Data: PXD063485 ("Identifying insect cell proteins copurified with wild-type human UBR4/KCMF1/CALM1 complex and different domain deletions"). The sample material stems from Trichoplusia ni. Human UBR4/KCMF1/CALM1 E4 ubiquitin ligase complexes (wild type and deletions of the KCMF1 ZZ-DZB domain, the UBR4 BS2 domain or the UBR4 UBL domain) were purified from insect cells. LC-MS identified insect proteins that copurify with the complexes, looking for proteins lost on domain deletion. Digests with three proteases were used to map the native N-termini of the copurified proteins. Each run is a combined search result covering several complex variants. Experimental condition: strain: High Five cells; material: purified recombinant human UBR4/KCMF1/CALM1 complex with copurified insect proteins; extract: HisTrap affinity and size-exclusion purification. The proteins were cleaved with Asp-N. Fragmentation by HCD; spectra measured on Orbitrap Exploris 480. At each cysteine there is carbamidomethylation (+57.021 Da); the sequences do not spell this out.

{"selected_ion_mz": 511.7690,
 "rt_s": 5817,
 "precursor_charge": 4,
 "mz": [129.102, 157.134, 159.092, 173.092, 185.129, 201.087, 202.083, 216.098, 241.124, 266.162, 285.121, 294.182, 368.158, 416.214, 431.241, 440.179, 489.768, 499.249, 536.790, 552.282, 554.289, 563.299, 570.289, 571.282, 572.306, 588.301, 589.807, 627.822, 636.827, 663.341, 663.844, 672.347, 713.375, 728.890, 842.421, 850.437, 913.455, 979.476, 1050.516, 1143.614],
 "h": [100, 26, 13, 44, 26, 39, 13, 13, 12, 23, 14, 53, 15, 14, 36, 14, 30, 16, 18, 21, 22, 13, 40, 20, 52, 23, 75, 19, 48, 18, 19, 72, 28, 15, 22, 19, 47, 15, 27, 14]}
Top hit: LSNTTAIAEAWARLDHKF, probability 90%
Mods: none; Chemical formula: C92H142N26O27; Calculated mass: 2043.0538 Da; Mass error: -3.4 ppm; Intensity explained: 58%; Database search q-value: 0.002; Measured neutral mass: 2043.047 Da; Termini: one end was not made by the enzyme; Residues whose order the peaks leave open: L1-T4, T5-A6, W11-D15, K17-F18
Annotated peaks: AI-CO internal 157.134, imm(W) 159.092, TA internal 173.092, AI internal 185.129, AE internal 201.087, SN internal 202.083, NT internal 216.098, HK internal 266.162, y2 294.182, b4 416.214, y3 431.241, b5-H2O 499.249, y8^2+ 536.790, y9-H2O^2+ 563.299, b6-H2O 570.289, y9^2+ 572.306, b6 588.301, y10-H2O^2+ 627.822, y10^2+ 636.827, y11-H2O^2+ 663.341, y11-H2O^2+ 13C 663.844, y11^2+ 672.347, y12^2+ 728.890, y9 1143.614